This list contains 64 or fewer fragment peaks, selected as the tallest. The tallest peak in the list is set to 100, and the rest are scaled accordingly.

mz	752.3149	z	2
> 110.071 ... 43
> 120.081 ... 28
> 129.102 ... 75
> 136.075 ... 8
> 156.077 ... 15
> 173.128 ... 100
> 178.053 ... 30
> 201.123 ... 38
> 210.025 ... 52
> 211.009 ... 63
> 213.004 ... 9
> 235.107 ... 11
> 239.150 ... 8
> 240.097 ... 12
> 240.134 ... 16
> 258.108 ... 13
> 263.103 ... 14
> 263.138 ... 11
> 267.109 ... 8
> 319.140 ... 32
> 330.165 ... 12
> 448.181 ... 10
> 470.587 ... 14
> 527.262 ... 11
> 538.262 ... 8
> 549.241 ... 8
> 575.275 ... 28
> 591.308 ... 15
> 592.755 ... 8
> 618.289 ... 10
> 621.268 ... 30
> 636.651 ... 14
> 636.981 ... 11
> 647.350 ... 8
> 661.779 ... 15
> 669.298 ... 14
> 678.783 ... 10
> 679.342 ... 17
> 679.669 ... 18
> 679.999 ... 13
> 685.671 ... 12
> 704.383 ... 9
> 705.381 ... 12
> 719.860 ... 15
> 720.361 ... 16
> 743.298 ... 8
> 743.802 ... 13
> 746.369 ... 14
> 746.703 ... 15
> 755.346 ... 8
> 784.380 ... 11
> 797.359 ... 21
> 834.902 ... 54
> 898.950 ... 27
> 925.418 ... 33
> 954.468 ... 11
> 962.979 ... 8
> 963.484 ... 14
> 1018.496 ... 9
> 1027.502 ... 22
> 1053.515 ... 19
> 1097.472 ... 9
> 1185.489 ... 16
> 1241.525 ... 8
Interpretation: FDGSGGNNHAVEHY (almost certain)
Monoisotopic mass: 1502.6175 Da; Mass error: -1.5 ppm; Intensity explained: 23%; Bond coverage: 9 of 13; Protein match: Ubiquitin carboxyl-terminal hydrolase 5 (USP5, P45974); Protein's organism: Homo sapiens; Observed mass: 1502.615 Da; Stretches of unproven order: G5-N8, A10-V11
Ions assigned:
  319.140 y2+
  448.181 y3+
  618.289 y5+
  755.346 y6+
  1097.472 y10+
  549.241 y10++
  592.755 y11++
  1241.525 y12+
  621.268 y12++
  678.783 y13++
  263.103 b2+
  1185.489 b12+
  661.779 b13++
  235.107 a2+
  743.802 precursor-NH3++
  110.071 imm H
  120.081 imm F
  136.075 imm Y

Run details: Species: Homo sapiens. Protease used: chymotrypsin. Instrument used: Q Exactive Plus. Fragmentation used: HCD.